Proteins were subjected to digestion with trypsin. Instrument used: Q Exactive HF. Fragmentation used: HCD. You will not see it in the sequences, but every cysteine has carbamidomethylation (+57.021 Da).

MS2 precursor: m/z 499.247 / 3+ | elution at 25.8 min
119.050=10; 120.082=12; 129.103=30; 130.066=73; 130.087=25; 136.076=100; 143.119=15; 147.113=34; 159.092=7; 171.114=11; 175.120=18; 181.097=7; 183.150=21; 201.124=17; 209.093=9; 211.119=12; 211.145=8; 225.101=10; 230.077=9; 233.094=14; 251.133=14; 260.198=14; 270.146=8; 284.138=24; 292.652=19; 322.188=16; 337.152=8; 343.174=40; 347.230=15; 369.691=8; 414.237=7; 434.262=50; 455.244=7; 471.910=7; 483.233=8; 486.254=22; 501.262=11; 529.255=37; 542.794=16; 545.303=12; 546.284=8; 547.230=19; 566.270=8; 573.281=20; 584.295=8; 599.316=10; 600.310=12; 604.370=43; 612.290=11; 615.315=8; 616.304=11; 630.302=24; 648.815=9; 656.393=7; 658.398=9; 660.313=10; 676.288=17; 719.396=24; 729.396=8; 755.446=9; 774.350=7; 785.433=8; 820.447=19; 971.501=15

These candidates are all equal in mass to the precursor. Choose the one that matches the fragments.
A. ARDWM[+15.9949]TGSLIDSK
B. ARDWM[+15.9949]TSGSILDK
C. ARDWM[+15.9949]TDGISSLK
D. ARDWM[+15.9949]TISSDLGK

Answer: C (ARDWM[+15.9949]TDGISSLK). Matched b and y ion counts: 6 for A, 6 for B, 10 for C and 6 for D.

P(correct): 0.99
Fragment assignments:
y1: 147.113
y2: 260.198
y3: 347.230
y4: 434.262
y6: 604.370
y7: 719.396
y8: 820.447
b3: 343.174
b4: 529.255
b5: 676.288
y1-H2O: 129.103
y1-NH3: 130.087
b2-NH3: 211.119
b5-CH4SO: 612.290
a4: 501.262
Imm-W: 159.092